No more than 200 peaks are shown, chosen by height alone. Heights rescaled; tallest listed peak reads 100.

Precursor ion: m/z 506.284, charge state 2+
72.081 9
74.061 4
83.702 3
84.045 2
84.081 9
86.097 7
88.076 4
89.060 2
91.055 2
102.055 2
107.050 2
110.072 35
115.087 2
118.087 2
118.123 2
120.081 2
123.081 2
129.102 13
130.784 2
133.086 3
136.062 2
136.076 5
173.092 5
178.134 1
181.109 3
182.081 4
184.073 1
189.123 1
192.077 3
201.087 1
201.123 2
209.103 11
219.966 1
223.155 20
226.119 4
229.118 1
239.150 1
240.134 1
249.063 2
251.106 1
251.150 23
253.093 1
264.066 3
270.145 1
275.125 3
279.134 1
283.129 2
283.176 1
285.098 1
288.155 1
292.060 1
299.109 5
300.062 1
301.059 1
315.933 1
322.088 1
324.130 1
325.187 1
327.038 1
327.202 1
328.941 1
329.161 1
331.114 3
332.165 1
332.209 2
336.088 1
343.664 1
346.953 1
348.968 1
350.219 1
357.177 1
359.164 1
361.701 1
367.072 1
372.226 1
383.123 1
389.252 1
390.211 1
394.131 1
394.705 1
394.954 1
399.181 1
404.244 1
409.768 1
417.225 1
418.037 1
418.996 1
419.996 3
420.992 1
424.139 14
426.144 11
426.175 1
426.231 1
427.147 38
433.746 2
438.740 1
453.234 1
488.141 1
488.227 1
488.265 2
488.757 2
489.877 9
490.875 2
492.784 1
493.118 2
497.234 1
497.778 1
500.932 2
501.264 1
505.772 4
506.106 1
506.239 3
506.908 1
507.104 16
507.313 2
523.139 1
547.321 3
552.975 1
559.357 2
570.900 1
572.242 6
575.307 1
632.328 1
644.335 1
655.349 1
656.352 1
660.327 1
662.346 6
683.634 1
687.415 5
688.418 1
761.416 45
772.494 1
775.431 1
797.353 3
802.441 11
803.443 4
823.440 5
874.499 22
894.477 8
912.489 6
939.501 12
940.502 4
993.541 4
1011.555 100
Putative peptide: HLVDRTTAV (prob. 99%)
Modified residues: none
Calculated monoisotopic mass: 1010.5509 Da
Explained intensity: 47%
Bond coverage: 7 of 8
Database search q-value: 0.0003
Source protein: Dedicator of cytokinesis protein 1 (DOCK1, Q14185)
Protein positions: 401-409
Protein's organism: Homo sapiens
Neutral mass: 1010.553 Da
Stretches of unproven order: R5-T6
Peak labels: 72.081 is imm V, 74.061 is imm T, 86.097 is imm L/I, 110.072 is imm H, 118.087 is y1, 189.123 is y2, 223.155 is a2, 251.150 is b2, 332.209 is b3-H2O, 350.219 is b3, 361.701 is b6²⁺, 438.740 is b8-H2O²⁺, 547.321 is y5, 644.335 is y6-H2O, 662.346 is y6, 761.416 is y7, 823.440 is b7, 874.499 is y8, 894.477 is b8, 1011.555 is parent

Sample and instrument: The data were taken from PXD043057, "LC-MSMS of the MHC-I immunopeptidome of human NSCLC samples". Species: Homo sapiens. No enzymatic digestion preceded the measurement of these peptides. MS/MS acquired on orbitrap.